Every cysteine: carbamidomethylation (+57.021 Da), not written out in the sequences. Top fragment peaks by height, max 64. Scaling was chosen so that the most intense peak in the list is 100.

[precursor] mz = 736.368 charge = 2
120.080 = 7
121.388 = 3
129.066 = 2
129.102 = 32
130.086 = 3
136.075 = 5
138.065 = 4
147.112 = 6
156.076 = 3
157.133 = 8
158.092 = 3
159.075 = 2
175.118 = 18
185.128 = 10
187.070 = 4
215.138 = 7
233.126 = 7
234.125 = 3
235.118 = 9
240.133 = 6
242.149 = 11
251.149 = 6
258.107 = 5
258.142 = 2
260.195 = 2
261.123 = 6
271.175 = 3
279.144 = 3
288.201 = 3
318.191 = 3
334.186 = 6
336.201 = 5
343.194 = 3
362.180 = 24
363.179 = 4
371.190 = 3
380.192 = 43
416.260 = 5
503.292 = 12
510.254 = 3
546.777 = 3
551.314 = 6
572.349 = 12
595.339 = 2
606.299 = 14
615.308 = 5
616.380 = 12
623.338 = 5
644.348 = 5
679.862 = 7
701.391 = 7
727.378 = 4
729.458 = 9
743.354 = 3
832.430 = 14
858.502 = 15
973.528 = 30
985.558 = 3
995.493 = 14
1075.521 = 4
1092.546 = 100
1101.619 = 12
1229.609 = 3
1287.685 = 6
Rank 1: ELHPYMEGVQIR
How sure: very high, 99%
Calculated monoisotopic mass: 1470.7289 Da; Protein match: Nucleolar pre-ribosomal-associated protein 1 (Urb1, Q571H0); Organism: Mus musculus; Precursor neutral mass: 1470.721 Da; Order not shown by the fragments: E1-L2, G8-V9
What each peak is: 1092.546 is y9; 380.192 is b3; 362.180 is b3-H2O; 175.118 is y1; 995.493 is y8; 606.299 is y10-H2O++; 832.430 is y7; 572.349 is y5; 242.149 is int. QI; 235.118 is int. HP; 701.391 is y6; 215.138 is a2; 233.126 is int. PY-CO; 261.123 is int. PY; 251.149 is int. LH; 615.308 is y10++; 136.075 is Y immonium; 416.260 is y3; 187.070 is int. EG; 1075.521 is y9-NH3; 288.201 is y2; 546.777 is y9++; 158.092 is y1-NH3; 1229.609 is y10; 271.175 is y2-NH3; 159.075 is int. EG-CO

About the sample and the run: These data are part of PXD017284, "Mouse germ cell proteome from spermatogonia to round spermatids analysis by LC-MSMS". Sample origin: Mus musculus. Experimental condition: material: male germ cells; fraction: fraction 2. The digestion used trypsin. Instrument: Q Exactive HF, HCD.